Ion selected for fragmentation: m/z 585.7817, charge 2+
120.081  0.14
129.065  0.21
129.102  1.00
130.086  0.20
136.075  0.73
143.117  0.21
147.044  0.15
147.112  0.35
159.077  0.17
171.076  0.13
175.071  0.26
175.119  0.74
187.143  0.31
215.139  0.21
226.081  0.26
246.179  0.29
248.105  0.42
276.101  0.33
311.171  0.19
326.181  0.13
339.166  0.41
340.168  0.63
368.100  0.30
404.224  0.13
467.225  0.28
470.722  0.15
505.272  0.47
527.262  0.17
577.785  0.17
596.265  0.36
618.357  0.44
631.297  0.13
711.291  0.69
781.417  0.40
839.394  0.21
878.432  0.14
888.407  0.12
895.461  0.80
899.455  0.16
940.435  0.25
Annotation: 895.461 -> y(8), 175.119 -> y(1), 136.075 -> immonium Y, 505.272 -> y(5), 618.357 -> y(6), 248.105 -> a(2), 781.417 -> y(7), 276.101 -> b(2), 878.432 -> y(8)-NH3, 404.224 -> y(4)
Candidates: {"TC(+71.04)NYLTSAAR": "75%"}

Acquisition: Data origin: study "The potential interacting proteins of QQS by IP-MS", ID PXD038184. The sample was taken from Arabidopsis thaliana. The sample: material: anthers; time: flower stage 12-15; extract: immunoprecipitate. Peptides were produced with trypsin as the protease. MS instrument: LTQ | fragmentation: HCD.